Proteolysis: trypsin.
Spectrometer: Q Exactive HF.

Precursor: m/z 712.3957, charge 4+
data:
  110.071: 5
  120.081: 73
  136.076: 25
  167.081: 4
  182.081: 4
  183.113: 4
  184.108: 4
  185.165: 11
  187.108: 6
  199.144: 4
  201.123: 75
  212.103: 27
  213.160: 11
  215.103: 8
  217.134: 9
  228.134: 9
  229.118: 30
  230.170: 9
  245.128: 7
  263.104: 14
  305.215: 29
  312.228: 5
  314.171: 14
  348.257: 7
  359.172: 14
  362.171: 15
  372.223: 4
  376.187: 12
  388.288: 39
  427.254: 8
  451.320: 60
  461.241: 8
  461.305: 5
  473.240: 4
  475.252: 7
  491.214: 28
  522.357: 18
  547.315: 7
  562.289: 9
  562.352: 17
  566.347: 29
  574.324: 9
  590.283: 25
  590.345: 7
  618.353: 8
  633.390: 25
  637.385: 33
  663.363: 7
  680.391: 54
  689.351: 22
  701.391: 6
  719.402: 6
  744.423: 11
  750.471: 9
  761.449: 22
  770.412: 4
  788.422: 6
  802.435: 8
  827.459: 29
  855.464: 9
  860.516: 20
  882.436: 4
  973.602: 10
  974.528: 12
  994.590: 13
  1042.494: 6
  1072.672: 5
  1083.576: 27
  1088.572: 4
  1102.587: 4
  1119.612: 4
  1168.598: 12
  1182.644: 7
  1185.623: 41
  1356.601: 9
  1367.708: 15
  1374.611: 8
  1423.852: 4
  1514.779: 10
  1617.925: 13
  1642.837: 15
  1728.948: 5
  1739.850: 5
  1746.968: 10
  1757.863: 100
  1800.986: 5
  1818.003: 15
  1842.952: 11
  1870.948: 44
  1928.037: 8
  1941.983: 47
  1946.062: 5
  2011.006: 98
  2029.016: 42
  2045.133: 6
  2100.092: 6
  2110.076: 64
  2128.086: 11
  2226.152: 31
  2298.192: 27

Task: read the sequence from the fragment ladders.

The neutral mass of the precursor (m/z 712.3957, 4+) is 2845.554 Da.

y series (read from the C-terminus; start 19.018, water plus a proton):
y1 451.320: +432.302 = K(+304.21)
y2 566.347: +115.027 = D
y3 680.391: +114.044 = N
y4 827.459: +147.068 = F
y5 974.528: +147.069 = F
y6 1088.572: +114.044 = N
y7 1185.623: +97.051 = P
y8 1617.925: +432.302 = K(+304.21)
y9 1746.968: +129.043 = E
y10 1818.003: +71.035 = A
y11 1946.062: +128.059 = Q
y12 2045.133: +99.071 = V
Beyond the last y ion, up to the whole peptide (MH+): 801.43 = residues left unassigned

b ions, from the N-terminus, starting at a proton (1.007):
b2 229.118: +228.111 = a gap that could be D + L/I, or E + V, or M + P
b3 376.187: +147.069 = F
b4 491.214: +115.027 = D
b5 590.283: +99.069 = V
b6 689.351: +99.068 = V
b7 802.435: +113.084 = L/I

Putting the steps together: [228.111]FDVVLVQAEK[+304.2071]PNFFNDK[+304.2071]. This is not a full sequence. L stands for leucine or isoleucine, which have the same mass.

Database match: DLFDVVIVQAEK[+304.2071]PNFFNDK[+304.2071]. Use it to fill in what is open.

The gap of 228.111 is DL, calculated 228.111.
Calculated mass 2845.551 Da; observed 2845.554 Da.

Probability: 99%
Ion assignments: 201.12 -> a(2), 120.08 -> Imm-F, 451.32 -> y(1), 680.39 -> y(3), 1185.62 -> y(7), 229.12 -> b(2), 827.46 -> y(4), 305.22 -> cleaved tag, 566.35 -> y(2), 491.21 -> b(4), 1083.58 -> b(10)-NH3, 633.39 -> internal-AEK[+304.2071], 590.28 -> b(5), 761.45 -> internal-QAEK[+304.2071], 689.35 -> b(6), 1818.00 -> y(10), 362.17 -> internal-FDV, 359.17 -> internal-PNF, 314.17 -> internal-DVV, 1617.93 -> y(8), 376.19 -> b(3), 1168.60 -> y(7)-NH3, 974.53 -> y(5), 1746.97 -> y(9), 562.29 -> a(5), 1928.04 -> y(11)-H2O, 427.25 -> internal-DVVI, 802.44 -> b(7), 461.24 -> internal-FDVV, 475.25 -> internal-LFDV, 663.36 -> y(3)-NH3, 2045.13 -> y(12), 1946.06 -> y(11), 1728.95 -> y(9)-H2O, 312.23 -> internal-VVI, 1800.99 -> y(10)-NH3, 1088.57 -> y(6)